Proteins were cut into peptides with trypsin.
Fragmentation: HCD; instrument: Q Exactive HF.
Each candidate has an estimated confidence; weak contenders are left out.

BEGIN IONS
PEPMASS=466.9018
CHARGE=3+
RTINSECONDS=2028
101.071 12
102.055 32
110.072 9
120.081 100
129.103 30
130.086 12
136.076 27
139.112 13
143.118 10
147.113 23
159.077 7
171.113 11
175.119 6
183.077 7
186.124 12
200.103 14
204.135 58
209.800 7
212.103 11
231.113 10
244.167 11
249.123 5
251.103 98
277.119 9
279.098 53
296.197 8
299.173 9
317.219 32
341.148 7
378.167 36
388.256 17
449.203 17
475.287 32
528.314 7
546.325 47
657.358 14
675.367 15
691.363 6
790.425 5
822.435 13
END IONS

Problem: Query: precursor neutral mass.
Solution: Applying (m/z − 1.00728) × 3 yields 1397.684 Da.

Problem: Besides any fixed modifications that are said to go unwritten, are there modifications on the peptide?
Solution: Modifications to report: none.

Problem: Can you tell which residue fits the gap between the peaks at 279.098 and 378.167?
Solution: The difference is 99.069, which corresponds to valine (V), residue mass 99.068.

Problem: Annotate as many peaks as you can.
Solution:
  101.07 imm Q
  102.06 imm E
  120.08 imm F
  129.10 y1-H2O
  130.09 y1-NH3
  136.08 imm Y
  143.12 int VA-CO
  147.11 y1
  159.08 int AS
  171.11 int VA
  186.12 y2-H2O
  200.10 int AQ
  204.14 y2
  249.12 int FE-CO
  251.10 a2
  277.12 int FE
  279.10 b2
  299.17 int VAQ
  317.22 y3
  378.17 b3
  388.26 y4
  449.20 b4
  475.29 y5
  528.31 y6-H2O
  546.33 y6
  657.36 y7-H2O
  675.37 y7
  822.44 y8

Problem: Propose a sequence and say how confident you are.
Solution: DYVAQFEASALGK 0.99